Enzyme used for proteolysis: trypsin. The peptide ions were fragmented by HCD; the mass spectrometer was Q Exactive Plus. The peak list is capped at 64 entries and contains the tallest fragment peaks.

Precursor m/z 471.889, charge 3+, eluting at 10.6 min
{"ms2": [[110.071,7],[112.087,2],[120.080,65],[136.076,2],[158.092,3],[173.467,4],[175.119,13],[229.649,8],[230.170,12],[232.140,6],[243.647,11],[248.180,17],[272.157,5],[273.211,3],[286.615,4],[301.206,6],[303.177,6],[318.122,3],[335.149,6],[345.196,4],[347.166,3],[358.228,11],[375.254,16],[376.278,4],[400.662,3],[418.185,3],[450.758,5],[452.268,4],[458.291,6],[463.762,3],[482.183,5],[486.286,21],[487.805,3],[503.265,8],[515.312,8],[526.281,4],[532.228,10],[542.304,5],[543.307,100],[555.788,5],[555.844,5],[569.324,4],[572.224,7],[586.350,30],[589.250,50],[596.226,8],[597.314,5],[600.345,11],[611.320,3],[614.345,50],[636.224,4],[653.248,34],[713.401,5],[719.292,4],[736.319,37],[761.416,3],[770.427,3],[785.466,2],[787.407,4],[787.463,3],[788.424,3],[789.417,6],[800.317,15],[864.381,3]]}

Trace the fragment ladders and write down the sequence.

Since the precursor at m/z 471.889 has charge 3+, its neutral mass is 1412.645 Da.

From the C-terminus, the y series, with water plus one proton (19.018) as its origin:
y1 175.119: +156.101 = R
y2 335.149: +160.030 = C(+57.02)
y3 482.183: +147.034 = M(+15.99)
y4 596.226: +114.043 = N
y5 653.248: +57.022 = G
y6 800.317: +147.069 = F
Between the last y ion and the whole peptide (MH+): 613.34 = an open gap

b ladder, starting at 1.007 for a proton, read from the N-terminus:
b1 301.206: +300.199 = A with the terminal +229.16
b2 358.228: +57.022 = G
b3 486.286: +128.058 = Q
b4 543.307: +57.021 = G
b5 614.345: +71.038 = A
b6 761.416: +147.071 = F

Match: (tmt)-AGQGAFGNM(ox)C(cam)R, calculated mass 1412.649 Da.

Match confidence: secure, 99%
Peak annotations:
mz,ion
112.087,immonium R-NH3
120.080,immonium F
158.092,y1-NH3
175.119,y1
230.170,tag ion
273.211,a1
301.206,b1
318.122,y2-NH3
335.149,y2
358.228,b2
400.662,y6²⁺
418.185,y3-CH4SO
458.291,a3
482.183,y3
486.286,b3
515.312,a4
526.281,b4-NH3
532.228,y4-CH4SO
543.307,b4
586.350,a5
589.250,y5-CH4SO
596.226,y4
597.314,b5-NH3
614.345,b5
636.224,y5-NH3
653.248,y5
736.319,y6-CH4SO
761.416,b6
800.317,y6
864.381,y8-CH4SO